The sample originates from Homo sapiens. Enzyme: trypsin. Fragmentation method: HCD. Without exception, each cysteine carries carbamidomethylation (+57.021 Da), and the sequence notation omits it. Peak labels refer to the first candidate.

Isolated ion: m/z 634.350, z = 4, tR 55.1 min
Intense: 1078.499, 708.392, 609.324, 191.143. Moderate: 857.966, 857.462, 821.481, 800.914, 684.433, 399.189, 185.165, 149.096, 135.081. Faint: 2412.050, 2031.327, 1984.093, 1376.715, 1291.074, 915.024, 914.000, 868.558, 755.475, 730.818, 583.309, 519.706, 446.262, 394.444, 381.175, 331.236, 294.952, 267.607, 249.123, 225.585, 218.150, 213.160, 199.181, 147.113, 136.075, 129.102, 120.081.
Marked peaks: 147.113 y1 +K, 218.150 y2 +A, 331.236 y3 +I, 446.262 y4 +D, 609.324 y5 +Y, 708.392 y6 +V, 821.481 y7 +L, 800.914 b15(2+), 857.462 b16(2+) +L, 914.000 b17(2+) +L, 129.102 y1-H2O, 185.165 internal-LV-CO, 213.160 internal-LV, 136.075 imm. Y, 857.966 b16(2+) isotope
Proposed peptide: YRAITSAYYRGAVGALLVYDIAK
Estimated confidence: 0.90
PTMs: none | Formula: C118H184N30O32 | Monoisotopic mass: 2533.3693 Da | Explained intensity: 55% | Measured neutral mass: 2533.371 Da | Order not shown by the fragments: Y1-A15